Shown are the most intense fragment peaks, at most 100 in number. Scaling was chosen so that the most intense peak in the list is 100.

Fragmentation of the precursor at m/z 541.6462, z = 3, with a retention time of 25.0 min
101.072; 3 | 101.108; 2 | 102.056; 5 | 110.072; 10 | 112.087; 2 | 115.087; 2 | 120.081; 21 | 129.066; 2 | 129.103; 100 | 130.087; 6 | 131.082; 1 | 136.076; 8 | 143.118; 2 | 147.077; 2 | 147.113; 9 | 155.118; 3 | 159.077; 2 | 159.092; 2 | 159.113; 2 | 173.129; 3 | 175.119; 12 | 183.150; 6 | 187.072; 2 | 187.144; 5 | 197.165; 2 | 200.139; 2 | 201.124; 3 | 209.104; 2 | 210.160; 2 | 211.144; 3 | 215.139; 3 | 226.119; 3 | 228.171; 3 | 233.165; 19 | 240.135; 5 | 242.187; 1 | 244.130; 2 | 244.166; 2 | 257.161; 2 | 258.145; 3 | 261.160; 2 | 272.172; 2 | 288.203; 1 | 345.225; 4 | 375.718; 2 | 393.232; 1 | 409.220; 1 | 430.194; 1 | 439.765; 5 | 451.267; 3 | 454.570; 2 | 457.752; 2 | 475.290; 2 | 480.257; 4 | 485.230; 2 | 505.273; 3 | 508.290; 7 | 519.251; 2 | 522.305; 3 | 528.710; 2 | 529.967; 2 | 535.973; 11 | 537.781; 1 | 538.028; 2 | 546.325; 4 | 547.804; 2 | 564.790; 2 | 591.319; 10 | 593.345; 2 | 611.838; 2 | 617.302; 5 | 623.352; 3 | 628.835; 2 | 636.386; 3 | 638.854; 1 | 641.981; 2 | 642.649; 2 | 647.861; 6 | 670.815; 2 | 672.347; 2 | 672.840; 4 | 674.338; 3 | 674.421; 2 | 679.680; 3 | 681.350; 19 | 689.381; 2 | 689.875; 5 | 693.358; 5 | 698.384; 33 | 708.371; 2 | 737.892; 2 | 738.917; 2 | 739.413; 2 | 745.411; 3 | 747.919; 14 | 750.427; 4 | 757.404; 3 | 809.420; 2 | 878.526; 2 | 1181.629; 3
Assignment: KVTLSTDKNKYGIR
Match probability: 0.99
Lower-ranked matches: nothing close
Modifications: none | Calculated mass: 1621.9152 Da | Share of listed intensity explained: 31% | Backbone bonds with an ion: 12 of 13 | From protein: Isoleucine--tRNA ligase, cytoplasmic (IARS1, P41252) | Residues: 878-891 | Taxon: Homo sapiens | Order not shown by the fragments: T6-D7
Peak identities:
175.119: y1
288.203: y2
345.225: y3
508.290: y4
636.386: y5
750.427: y6
375.718: y6(2+)
878.526: y7
439.765: y7(2+)
547.804: y9(2+)
1181.629: y10
591.319: y10(2+)
647.861: y11(2+)
698.384: y12(2+)
747.919: y13(2+)
228.171: b2
745.411: b7
638.854: y11-H2O(2+)
689.381: y12-H2O(2+)
689.875: y12-NH3(2+)
738.917: y13-H2O(2+)
210.160: b2-H2O
211.144: b2-NH3
101.108: a1
535.973: precursor-NH3(3+)
112.087: immonium R-NH3
136.076: immonium Y
739.413: y13-H2O(2+)+i

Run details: Source organism: Homo sapiens. The sample: strain: K562; material: cytoplasmic fraction; extract: total protein; method: nanoLC-MS/MS Q Exactive Plus, data-dependent; fraction: unfractionated. Protease used: trypsin. Fragmentation | HCD.